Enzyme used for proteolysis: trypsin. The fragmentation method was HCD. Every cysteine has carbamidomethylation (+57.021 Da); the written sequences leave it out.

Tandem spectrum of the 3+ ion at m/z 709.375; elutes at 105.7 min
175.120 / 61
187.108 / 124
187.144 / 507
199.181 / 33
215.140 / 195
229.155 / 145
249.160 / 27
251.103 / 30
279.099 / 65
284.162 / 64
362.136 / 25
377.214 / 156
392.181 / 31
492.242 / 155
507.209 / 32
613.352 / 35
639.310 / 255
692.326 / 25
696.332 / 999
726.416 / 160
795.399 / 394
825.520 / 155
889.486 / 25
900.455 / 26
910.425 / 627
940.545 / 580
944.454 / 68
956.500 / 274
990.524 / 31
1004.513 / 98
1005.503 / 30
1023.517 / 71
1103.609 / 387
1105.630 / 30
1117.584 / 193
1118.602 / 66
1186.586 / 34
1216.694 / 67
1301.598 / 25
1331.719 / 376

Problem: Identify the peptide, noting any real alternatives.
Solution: TLIERLVDYLDVGFDTTR (near certain, 99%)

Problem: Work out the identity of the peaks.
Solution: y6 = 696.332; y8 = 910.425; b8 = 940.545; a2 = 187.144; y7 = 795.399; b9 = 1103.609; b11 = 1331.719; y16 2+ = 956.500; y5 = 639.310; b2 = 215.140; y3 = 377.214; y4 = 492.242; b7 = 825.520; y17-NH3 2+ = 1004.513; y9 = 1023.517; b10 = 1216.694; int(DY) = 279.099; y1 = 175.120; y10 = 1186.586; int(DYLD) = 507.209; int(DYL) = 392.181; int(DY-CO) = 251.103; y9-H2O = 1005.503; y12-NH3 2+ = 692.326; y11 = 1301.598

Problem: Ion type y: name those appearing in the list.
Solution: y1, y3, y4, y5, y6, y7, y8, y9, y10, y11 and y16.

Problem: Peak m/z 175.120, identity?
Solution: The peak at m/z 175.120 comes from y1, that is, the last residue (R), charge 1+.